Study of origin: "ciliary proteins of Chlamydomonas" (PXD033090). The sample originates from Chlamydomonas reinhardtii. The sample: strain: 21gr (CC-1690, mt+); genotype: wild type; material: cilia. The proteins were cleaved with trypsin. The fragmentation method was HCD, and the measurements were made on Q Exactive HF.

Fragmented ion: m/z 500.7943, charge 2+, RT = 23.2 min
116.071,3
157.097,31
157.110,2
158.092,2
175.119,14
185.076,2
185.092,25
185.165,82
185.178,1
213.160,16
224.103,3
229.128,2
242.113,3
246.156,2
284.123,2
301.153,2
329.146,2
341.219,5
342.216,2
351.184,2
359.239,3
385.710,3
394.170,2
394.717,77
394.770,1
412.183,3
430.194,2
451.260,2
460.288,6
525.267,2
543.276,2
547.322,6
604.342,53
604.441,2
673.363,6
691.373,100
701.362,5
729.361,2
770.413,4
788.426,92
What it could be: {"VIPSGSTIAR": "99%"}
PTMs: none; Calculated monoisotopic mass: 999.5713 Da; Mass error: +2.7 ppm; Share of listed intensity explained: 94%; Backbone bonds with an ion: 9 of 9; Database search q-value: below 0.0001; Residues whose order the peaks leave open: none
Assigned peaks:
116.071,3 (unassigned)
157.097,31 (int. PS-CO)
157.110,2 (y1-H2O)
158.092,2 (y1-NH3)
175.119,14 (y1)
185.076,2 (unassigned)
185.092,25 (int. PS)
185.165,82 (a2)
185.178,1 (unassigned)
213.160,16 (b2)
224.103,3 (int. PSG-H2O)
229.128,2 (y2-NH3)
242.113,3 (int. PSG)
246.156,2 (y2)
284.123,2 (unassigned)
301.153,2 (unassigned)
329.146,2 (int. PSGS)
341.219,5 (unassigned)
342.216,2 (y3-NH3)
351.184,2 (unassigned)
359.239,3 (y3)
385.710,3 (y8-H2O^2+)
394.170,2 (unassigned)
394.717,77 (y8^2+)
394.770,1 (unassigned)
412.183,3 (unassigned)
430.194,2 (int. PSGST)
451.260,2 (y9^2+)
460.288,6 (y4)
525.267,2 (unassigned)
543.276,2 (int. PSGSTI)
547.322,6 (y5)
604.342,53 (y6)
604.441,2 (unassigned)
673.363,6 (y7-H2O)
691.373,100 (y7)
701.362,5 (unassigned)
729.361,2 (unassigned)
770.413,4 (y8-H2O)
788.426,92 (y8)